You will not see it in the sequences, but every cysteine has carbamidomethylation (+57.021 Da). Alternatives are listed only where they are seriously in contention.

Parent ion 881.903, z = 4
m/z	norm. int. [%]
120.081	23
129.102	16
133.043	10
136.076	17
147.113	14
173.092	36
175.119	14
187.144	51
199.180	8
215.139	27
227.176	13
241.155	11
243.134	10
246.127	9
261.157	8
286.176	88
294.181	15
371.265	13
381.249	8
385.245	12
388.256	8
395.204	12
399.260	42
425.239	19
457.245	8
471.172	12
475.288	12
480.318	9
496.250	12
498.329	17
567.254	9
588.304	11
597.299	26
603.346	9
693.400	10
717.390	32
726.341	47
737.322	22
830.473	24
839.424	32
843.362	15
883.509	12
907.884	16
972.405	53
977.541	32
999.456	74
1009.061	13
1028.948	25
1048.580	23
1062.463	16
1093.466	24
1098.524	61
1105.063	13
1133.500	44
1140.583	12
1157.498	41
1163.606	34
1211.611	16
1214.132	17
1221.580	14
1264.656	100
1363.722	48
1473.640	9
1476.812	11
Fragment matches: 120.081 is imm(F), 133.043 is imm(C(cam)), 136.076 is imm(Y), 175.119 is y1, 215.139 is int. EI-CO, 243.134 is int. EI, 395.204 is y3, 471.172 is int. PDEE, 496.250 is y4, 567.254 is b9²⁺, 597.299 is y5, 726.341 is y6, 737.322 is b12²⁺, 839.424 is y7, 843.362 is b14²⁺, 907.884 is b15²⁺, 972.405 is b16²⁺, 999.456 is y8, 1028.948 is b17²⁺, 1062.463 is b8, 1093.466 is b18²⁺, 1098.524 is y9, 1133.500 is b9, 1157.498 is b19²⁺, 1211.611 is y10, 1473.640 is b12
Peptide candidates: {"YEDHRDFVAPENPDEEIEQIVCIETTGYR": 0.99}
PTMs: only the fixed ones; Elemental formula: C152H226N40O55S; Calculated monoisotopic mass: 3523.5838 Da; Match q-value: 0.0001; From protein: DUF3343 domain-containing protein (GQ588_13085, A0A857DLN3); Measured neutral mass: 3523.583 Da; Order not shown by the fragments: Y1-V8, P10-N12, P13-D14, G27-Y28
Probably mixed in: TALLVTDAFLNQSGLAK (2+, m/z 881.49): 147.113 is y1, 173.092 is b2, 286.176 is b3, 388.256 is y4, 399.260 is b4, 475.288 is y5, 498.329 is b5, 603.346 is y6, 717.390 is y7, 830.473 is y8, 977.541 is y9, 1048.580 is y10, 1163.606 is y11, 1264.656 is y12, 1363.722 is y13, 1476.812 is y14

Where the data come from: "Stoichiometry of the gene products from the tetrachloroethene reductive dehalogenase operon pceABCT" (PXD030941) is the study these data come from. Sample source (organism): Dehalobacter restrictus. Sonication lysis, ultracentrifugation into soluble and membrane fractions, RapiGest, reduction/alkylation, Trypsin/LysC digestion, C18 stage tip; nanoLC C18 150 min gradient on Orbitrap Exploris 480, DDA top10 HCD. Digestion: trypsin. How were the spectra acquired? On Orbitrap Exploris 480, using HCD.